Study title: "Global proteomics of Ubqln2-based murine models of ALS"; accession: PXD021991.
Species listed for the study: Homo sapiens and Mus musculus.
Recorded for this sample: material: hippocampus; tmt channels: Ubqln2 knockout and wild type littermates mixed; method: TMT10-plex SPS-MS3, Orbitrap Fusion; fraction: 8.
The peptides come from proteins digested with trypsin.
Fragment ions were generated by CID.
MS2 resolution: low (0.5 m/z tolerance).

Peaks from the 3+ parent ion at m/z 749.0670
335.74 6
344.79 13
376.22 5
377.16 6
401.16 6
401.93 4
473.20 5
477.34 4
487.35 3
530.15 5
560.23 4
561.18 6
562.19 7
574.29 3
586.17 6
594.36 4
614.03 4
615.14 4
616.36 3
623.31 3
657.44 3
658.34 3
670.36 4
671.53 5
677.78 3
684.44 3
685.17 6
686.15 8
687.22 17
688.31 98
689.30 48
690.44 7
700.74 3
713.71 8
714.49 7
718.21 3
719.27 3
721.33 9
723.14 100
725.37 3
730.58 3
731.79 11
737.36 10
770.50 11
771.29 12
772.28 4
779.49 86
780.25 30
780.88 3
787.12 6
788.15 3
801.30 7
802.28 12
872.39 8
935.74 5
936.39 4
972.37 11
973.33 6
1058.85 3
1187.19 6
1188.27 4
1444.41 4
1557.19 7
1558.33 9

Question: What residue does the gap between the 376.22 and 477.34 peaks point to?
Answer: Gap: 101.12 | Match: threonine (T) | Residue mass: 101.05

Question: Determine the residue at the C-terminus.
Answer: Lysine [K].

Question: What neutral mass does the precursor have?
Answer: In daltons, 2244.179, from (m/z − 1.00728) × 3.

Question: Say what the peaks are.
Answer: 376.22: y1 +K(+229.16); 477.34: y2 +T; 688.31: y4 +PN; 344.79: y4²⁺; 801.30: y5 +L; 401.16: y5²⁺; 872.39: y6 +A; 686.15: b5; 972.37: b8 +TGQ; 687.22: b12²⁺; 723.14: b13²⁺ +A; 779.49: b14²⁺ +L; 574.29: y3-NH3; 670.36: y4-H2O; 771.29: y13-H2O²⁺; 713.71: b13-H2O²⁺; 770.50: b14-H2O²⁺; 721.33: y12-NH3²⁺ or y12-H2O²⁺; 689.30: y4 isotope; 973.33: b8 isotope

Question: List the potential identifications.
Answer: (+229.16)-EGAQATGQSQGEALPNTK(+229.16)
Estimated probability: 99%

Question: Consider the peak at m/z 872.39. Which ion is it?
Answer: m/z 872.39 is identified as y6, representing the last 6 residues (ALPNTK), charge 1+.

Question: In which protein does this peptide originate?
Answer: Armadillo repeat containing, X-linked 4 (Armcx4, E9PWM3, Mus musculus), residues 485 to 502.